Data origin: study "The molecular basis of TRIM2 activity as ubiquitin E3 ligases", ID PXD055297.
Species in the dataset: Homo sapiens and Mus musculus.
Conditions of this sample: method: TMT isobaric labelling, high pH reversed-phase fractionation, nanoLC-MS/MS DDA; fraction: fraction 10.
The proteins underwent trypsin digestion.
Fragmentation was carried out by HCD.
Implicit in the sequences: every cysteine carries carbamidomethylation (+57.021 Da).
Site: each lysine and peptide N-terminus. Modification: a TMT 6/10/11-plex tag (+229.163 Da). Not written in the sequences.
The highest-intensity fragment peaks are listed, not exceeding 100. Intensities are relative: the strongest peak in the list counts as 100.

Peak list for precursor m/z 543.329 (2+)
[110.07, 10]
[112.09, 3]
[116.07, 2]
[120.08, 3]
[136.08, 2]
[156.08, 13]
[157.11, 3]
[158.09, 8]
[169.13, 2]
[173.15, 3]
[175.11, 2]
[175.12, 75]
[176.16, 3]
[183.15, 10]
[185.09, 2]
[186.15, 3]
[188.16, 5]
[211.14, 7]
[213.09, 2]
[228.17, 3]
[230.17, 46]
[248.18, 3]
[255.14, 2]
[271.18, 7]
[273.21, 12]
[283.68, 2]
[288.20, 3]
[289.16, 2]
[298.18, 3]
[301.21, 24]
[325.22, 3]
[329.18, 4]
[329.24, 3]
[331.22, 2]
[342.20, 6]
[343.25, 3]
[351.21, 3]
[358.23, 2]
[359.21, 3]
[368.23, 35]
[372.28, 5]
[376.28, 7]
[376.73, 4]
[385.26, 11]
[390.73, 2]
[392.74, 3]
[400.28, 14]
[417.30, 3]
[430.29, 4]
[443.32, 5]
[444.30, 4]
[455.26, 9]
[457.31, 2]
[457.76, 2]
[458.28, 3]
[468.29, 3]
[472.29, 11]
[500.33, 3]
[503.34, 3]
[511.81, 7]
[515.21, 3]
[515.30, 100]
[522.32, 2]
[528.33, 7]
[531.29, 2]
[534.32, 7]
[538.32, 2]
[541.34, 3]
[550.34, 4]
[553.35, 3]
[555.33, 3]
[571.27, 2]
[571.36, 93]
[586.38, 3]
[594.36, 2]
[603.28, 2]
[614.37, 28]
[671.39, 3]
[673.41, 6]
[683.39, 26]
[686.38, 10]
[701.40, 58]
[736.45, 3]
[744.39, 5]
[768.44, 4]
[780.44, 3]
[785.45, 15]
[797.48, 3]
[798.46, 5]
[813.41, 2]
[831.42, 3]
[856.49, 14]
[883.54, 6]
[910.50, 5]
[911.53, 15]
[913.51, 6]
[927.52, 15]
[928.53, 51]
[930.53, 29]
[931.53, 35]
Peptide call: AVDVSPLR
Est. probability: 0.99
Calculated monoisotopic mass: 1084.6443 Da | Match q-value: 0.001
Peaks accounted for: 112.09 immonium R-NH3; 157.11 y1-H2O; 158.09 y1-NH3; 175.12 y1; 183.15 PL-CO internal; 185.09 SP internal; 211.14 PL internal; 230.17 whole tag; 271.18 y2-NH3; 273.21 a1; 288.20 y2; 298.18 SPL internal; 301.21 b1; 368.23 y3-NH3; 372.28 a2; 385.26 y3; 400.28 b2; 455.26 y4-NH3; 515.30 b3; 534.32 prec-H2O(2+); 553.35 y5-H2O; 571.36 y5; 586.38 a4; 614.37 b4; 673.41 a5; 683.39 b5-H2O; 686.38 y6; 701.40 b5; 780.44 b6-H2O; 785.45 y7; 798.46 b6